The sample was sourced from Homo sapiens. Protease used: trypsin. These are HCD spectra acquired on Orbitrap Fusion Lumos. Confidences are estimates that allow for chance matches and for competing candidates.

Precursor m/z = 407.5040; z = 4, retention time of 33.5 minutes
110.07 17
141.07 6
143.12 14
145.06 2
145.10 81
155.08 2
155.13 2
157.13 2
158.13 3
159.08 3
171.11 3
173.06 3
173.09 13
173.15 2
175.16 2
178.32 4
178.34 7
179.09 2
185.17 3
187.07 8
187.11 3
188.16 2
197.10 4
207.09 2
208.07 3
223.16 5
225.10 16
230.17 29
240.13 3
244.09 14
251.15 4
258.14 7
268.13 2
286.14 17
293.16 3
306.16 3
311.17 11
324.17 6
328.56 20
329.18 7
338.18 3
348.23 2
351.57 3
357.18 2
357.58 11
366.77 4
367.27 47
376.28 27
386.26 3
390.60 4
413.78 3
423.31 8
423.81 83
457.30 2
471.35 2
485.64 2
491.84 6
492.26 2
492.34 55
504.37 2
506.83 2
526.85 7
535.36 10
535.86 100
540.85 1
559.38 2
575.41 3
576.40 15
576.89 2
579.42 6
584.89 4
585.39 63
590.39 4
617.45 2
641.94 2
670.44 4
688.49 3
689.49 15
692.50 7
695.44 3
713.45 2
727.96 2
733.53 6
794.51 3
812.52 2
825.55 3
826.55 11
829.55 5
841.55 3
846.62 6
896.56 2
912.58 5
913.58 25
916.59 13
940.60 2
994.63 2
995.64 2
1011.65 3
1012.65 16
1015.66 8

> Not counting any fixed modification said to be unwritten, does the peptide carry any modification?
Yep: a TMT 6/10/11-plex tag on K10 and a TMT 6/10/11-plex tag on K11.

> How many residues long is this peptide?
Its length is 11 residues.

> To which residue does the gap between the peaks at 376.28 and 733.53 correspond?
The gap is 357.25, which matches lysine (K) with a TMT 6/10/11-plex tag, residue mass 357.26.

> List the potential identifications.
1. TADGIVSHLK(tmt)K(tmt) (firm, 99%)

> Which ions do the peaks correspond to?
110.07 = H immonium, 143.12 = internal-GI-CO, 145.06 = internal-DG-CO, 145.10 = a2, 155.08 = b2-H2O, 159.08 = internal-AD-CO, 171.11 = internal-GI, 173.06 = internal-DG, 173.09 = b2, 187.07 = internal-AD, 187.11 = internal-VS, 197.10 = internal-SH-CO, 207.09 = internal-SH-H2O, 223.16 = internal-HL-CO, 225.10 = internal-SH, 230.17 = whole tag, 244.09 = internal-ADG, 251.15 = internal-HL, 286.14 = internal-DGI, 306.16 = internal-VSH-H2O, 324.17 = internal-VSH, 328.56 = y4³⁺, 338.18 = internal-SHL, 357.18 = internal-ADGI, 357.58 = y5³⁺, 367.27 = y2²⁺, 376.28 = y1, 390.60 = y6³⁺, 423.81 = y3²⁺, 471.35 = internal-LK(tmt), 485.64 = y9³⁺, 492.34 = y4²⁺, 526.85 = y5-H2O²⁺, 535.86 = y5²⁺, 585.39 = y6²⁺, 641.94 = y7²⁺, 670.44 = y8²⁺, 695.44 = internal-SHLK(tmt), 727.96 = y9²⁺, 733.53 = y2, 846.62 = y3

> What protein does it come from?
Protein disulfide-isomerase A3 (PDIA3, P30101), residues 120 to 130.

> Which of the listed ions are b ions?
b2.

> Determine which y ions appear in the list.
y1, y2, y3, y4, y5, y6, y7, y8 and y9.

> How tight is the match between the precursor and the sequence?
-0.1 ppm, based on a calculated m/z of 407.5040.